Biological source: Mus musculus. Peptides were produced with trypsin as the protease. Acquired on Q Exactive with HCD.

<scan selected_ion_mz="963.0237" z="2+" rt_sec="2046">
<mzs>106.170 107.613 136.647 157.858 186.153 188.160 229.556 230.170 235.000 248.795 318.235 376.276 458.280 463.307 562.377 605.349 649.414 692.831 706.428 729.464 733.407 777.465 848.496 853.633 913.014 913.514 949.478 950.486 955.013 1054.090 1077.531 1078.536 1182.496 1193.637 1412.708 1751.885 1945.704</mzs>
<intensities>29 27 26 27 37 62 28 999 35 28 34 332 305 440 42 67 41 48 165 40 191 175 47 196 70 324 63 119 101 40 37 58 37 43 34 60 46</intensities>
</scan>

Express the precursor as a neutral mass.
Computed: 1924.033 Da. Method: (m/z − 1.00728) × 2.

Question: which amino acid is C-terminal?
That is lysine (K).

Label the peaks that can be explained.
376.276 [y1 +K[+229.1629]], 463.307 [y2 +S], 562.377 [y3 +V], 649.414 [y4 +S], 706.428 [y5 +G], 777.465 [y6 +A], 848.496 [y7 +A], 458.280 [b1 +[+229.1629]-K[+100.0160]], 605.349 [b2 +F], 733.407 [b3 +Q], 949.478 [b5 +SE], 1077.531 [b6 +Q], 230.170 [intact tag]

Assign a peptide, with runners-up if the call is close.
#1 [+229.1629]-K[+100.0160]FQSEQAAGSVSK[+229.1629] (prob. 90%)

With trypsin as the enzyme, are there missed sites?
No, none.

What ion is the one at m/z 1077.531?
That's b6 at m/z 1077.531, in other words the first 6 residues (KFQSEQ), charge 1+.

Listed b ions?
b1, b2, b3, b5 and b6.

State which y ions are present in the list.
y1, y2, y3, y4, y5, y6 and y7.